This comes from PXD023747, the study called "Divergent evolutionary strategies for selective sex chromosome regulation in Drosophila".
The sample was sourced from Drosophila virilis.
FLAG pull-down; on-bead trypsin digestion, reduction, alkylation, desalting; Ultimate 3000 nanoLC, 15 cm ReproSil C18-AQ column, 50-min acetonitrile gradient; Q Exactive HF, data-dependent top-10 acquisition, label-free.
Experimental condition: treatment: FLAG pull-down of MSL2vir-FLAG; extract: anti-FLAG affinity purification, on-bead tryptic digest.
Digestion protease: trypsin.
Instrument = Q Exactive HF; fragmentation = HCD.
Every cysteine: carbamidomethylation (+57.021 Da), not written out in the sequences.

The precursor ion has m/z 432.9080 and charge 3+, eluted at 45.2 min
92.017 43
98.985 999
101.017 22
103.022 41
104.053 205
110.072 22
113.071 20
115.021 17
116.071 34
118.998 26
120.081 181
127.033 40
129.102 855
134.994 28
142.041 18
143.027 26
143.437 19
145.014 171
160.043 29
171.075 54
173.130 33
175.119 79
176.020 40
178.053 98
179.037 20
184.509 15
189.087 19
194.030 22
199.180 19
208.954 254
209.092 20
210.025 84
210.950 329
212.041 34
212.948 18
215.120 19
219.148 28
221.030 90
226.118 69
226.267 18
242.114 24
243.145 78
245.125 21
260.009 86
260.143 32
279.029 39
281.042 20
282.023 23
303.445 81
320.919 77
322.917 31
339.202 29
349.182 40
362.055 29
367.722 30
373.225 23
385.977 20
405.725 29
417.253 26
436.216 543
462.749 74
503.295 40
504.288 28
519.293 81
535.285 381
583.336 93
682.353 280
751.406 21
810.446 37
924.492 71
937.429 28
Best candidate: MKLNKFVSSSR
Assignment confidence: confident, 99%
Not ruled out: -
PTMs: none
Molecular formula: C56H97N17O16S
Error: +0.1 ppm
Share of listed intensity explained: 34%
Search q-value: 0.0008
Protein's organism: Drosophila virilis
Order not fixed by the main ion series: none
Matched peaks:
175.119	y1+
349.182	y3+
436.216	y4+
535.285	y5+
682.353	y6+
810.446	y7+
405.725	y7++
924.492	y8+
462.749	y8++
519.293	y9++
583.336	y10++
260.143	b2+
373.225	b3+
245.125	y2-NH3+
503.295	int. LNKF
104.053	imm. M
120.081	imm. F